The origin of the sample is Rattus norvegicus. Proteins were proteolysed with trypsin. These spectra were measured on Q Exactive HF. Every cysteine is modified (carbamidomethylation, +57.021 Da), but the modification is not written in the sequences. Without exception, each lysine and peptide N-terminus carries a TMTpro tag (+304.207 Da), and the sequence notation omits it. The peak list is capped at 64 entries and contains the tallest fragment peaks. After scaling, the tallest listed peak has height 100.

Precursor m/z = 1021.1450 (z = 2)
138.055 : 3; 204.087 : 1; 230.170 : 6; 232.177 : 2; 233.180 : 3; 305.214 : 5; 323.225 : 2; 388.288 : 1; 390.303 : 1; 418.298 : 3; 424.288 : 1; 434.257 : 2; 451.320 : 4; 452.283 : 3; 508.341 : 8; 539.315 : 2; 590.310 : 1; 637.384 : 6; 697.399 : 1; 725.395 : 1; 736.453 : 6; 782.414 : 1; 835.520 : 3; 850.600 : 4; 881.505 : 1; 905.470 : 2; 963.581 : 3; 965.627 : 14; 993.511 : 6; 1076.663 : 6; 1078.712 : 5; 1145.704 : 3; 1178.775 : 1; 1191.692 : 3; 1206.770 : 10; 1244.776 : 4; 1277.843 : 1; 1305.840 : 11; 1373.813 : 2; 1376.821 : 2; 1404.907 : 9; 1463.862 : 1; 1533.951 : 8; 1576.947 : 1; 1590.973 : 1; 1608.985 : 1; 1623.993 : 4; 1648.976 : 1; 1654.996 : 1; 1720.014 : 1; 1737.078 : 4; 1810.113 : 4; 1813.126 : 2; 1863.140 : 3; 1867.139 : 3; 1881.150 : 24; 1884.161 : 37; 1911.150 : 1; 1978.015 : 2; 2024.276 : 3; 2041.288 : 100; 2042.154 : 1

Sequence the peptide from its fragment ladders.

Precursor (2+) at m/z 1021.1450: neutral mass 2040.275 Da.

We read the y series from the C-terminus, starting from water plus a proton (19.018):
y1 451.320: +432.302 = K(+304.21)
y2 508.341: +57.021 = G
y3 637.384: +129.043 = E
y4 736.453: +99.069 = V
y5 835.520: +99.067 = V
y6 963.581: +128.061 = Q
y7 1076.663: +113.082 = L/I
y8 1191.692: +115.029 = D
y9 1623.993: +432.301 = K(+304.21)
Subtracting the last y ion from MH+: 417.29 = L/I with the terminal +304.21

b series | from N-terminus | start H+ (1.007):
b1 418.298: +417.291 = L/I with the terminal +304.21
b2 850.600: +432.302 = K(+304.21)
b3 965.627: +115.027 = D
b4 1078.712: +113.085 = L/I
b5 1206.770: +128.058 = Q
b6 1305.840: +99.070 = V
b7 1404.907: +99.067 = V
b8 1533.951: +129.044 = E
b9 1590.973: +57.022 = G
Beyond the last b ion, up to the whole peptide (MH+, less water): 432.30 = K(+304.21)

Peptide: LKDIQVVEGK | calculated mass: 2040.276 Da. The masses do not tell L from I, so that choice is not read from the ladders.

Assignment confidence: 99%
Peak assignments: y1 +K at 451.32; y2 +G at 508.34; y3 +E at 637.38; y4 +V at 736.45; y5 +V at 835.52; y6 +Q at 963.58; y7 +I at 1076.66; y8 +D at 1191.69; y9 +K at 1623.99; b1 +L at 418.30; b2 +K at 850.60; b3 +D at 965.63; b4 +I at 1078.71; b5 +Q at 1206.77; b6 +V at 1305.84; b7 +V at 1404.91; b8 +E at 1533.95; b9 +G at 1590.97; a1 at 390.30; a5 at 1178.78; a6 at 1277.84; parent at 2041.29; intact tag at 305.21